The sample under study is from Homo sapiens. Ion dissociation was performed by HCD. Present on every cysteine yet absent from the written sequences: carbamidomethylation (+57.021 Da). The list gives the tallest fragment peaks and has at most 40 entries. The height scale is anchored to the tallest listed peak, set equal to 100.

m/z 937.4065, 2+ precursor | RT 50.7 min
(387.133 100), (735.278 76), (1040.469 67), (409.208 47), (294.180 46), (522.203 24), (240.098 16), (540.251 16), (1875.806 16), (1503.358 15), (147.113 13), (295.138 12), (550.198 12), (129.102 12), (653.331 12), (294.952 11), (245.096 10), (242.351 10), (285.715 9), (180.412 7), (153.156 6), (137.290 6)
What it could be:
1. [Carbamyl]-N[Deamidated]PMYNAVSNADLMDFK, very high, 99%
Precursor mass error: -2.0 ppm
Backbone bonds with an ion: 9 of 15
Source protein: Natriuretic peptides A (NPPA, P01160)
Organism: Homo sapiens
Precursor neutral mass: 1872.798 Da
Order not shown by the fragments: N1-M3, N5-A6, S8-D11
Interpreted peaks:
m/z 387.13: b3
m/z 735.28: b6
m/z 1040.47: y9
m/z 409.21: y3
m/z 294.18: y2
m/z 522.20: a4
m/z 540.25: y4
m/z 147.11: y1
m/z 550.20: b4
m/z 129.10: y1-H2O
m/z 653.33: y5